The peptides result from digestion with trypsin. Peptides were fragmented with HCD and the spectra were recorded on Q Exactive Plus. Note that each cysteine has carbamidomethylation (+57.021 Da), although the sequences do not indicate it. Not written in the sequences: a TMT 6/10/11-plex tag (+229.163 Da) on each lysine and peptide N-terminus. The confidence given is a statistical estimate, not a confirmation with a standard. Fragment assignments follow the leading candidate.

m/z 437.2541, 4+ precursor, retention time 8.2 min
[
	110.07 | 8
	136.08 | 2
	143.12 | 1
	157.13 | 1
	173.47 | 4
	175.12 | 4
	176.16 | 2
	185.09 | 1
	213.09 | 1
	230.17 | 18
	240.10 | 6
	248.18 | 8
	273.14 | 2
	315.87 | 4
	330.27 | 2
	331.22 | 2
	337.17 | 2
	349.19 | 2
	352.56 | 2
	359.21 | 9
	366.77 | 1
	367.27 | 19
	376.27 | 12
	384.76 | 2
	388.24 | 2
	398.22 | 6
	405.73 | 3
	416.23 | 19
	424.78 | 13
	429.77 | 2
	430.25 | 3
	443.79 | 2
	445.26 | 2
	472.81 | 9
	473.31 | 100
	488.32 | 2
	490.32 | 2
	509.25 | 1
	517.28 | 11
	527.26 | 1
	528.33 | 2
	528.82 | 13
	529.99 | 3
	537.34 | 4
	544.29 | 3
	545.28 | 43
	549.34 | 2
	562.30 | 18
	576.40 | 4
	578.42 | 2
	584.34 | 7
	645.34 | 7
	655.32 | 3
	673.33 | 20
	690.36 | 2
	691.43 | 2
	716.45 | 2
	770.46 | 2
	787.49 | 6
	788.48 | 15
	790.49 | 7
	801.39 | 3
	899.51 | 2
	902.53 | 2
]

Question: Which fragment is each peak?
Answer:
m/z 185.09: PD-CO internal
m/z 213.09: PD internal
m/z 230.17: cleaved tag
m/z 315.87: y4^3
m/z 331.22: a1
m/z 359.21: b1
m/z 367.27: y2^2
m/z 376.27: y1
m/z 388.24: a2
m/z 398.22: b2-H2O
m/z 416.23: b2
m/z 424.78: y3^2
m/z 473.31: y4^2
m/z 517.28: a3
m/z 527.26: b3-H2O
m/z 528.33: y5-H2O^2
m/z 528.82: y5-NH3^2
m/z 537.34: y5^2
m/z 545.28: b3
m/z 645.34: a4
m/z 655.32: b4-H2O
m/z 673.33: b4
m/z 801.39: b5

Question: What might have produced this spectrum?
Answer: EGEQQPDKK
Est. probability: 99%
Other candidates: none found

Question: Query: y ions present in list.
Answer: y1, y2, y3, y4 and y5.